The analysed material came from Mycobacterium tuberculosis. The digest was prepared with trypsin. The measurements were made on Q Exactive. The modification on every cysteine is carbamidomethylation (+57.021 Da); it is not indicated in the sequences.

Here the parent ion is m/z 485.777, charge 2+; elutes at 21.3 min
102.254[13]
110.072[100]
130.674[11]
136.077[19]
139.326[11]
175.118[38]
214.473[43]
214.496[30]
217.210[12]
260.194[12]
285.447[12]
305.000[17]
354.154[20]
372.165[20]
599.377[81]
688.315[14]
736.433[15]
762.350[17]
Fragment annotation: 110.072 [immonium H]; 136.077 [immonium Y]; 175.118 [y1]; 354.154 [b3-H2O]; 372.165 [b3]; 599.377 [y5]; 736.433 [y6]
Peptide: AYHPTLLR (good)
Modified residues: none
Monoisotopic mass: 969.5396 Da
Bond coverage: 3 of 7
Source protein: Long-chain-fatty-acid--CoA ligase FadD15 (fadD15, O53521)
Species: Mycobacterium tuberculosis
Neutral mass: 969.539 Da